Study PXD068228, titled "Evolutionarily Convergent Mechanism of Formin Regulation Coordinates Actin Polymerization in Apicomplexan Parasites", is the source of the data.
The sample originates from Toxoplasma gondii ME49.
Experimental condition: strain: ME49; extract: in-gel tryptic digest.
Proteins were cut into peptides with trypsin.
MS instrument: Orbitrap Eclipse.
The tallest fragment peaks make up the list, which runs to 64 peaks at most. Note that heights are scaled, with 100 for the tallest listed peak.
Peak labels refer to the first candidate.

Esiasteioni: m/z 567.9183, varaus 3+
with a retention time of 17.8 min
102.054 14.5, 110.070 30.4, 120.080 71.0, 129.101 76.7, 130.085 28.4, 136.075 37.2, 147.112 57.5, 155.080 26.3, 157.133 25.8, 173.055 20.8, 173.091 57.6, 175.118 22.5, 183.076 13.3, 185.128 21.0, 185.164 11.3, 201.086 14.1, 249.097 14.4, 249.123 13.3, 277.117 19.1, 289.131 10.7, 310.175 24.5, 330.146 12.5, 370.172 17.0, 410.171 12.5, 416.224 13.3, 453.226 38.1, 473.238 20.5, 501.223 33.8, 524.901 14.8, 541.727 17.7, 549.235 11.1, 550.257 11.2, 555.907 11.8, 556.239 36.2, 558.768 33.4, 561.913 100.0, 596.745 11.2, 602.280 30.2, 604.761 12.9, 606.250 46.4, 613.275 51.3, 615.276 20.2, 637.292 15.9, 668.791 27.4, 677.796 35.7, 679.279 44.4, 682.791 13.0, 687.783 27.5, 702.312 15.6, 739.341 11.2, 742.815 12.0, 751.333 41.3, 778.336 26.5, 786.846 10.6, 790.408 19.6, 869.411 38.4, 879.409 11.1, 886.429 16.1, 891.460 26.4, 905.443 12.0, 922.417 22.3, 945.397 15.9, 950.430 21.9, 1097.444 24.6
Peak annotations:
102.054: a1
110.070: imm. H
120.080: imm. F
129.101: y1-H2O
130.085: y1-NH3
136.075: imm. Y
147.112: y1
173.091: a2
183.076: b2-H2O
201.086: b2
249.123: FE-CO internal
277.117: FE internal
310.175: y2
330.146: b3-H2O
370.172: y5++
473.238: y3
501.223: y11+++
524.901: y12+++
541.727: b9-H2O++
561.913: precursor-H2O+++
602.280: y4
604.761: y9-NH3++
606.250: b10-H2O++
613.275: y9++
668.791: y10-H2O++
677.796: y10++
687.783: b11-H2O++
702.312: b6-H2O
739.341: y5
742.815: y11-NH3++
751.333: y11++
778.336: y12-NH3++
786.846: y12++
945.397: b8-H2O
1097.444: y8
Matches:
1) EAFEKDENHEYYK (prob. 99%)
Molecular formula: C76H104N18O27
Error: +0.7 ppm
Intensity explained: 64%
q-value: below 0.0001
Protein's organism: Toxoplasma gondii
Order taken from the database: D6-N8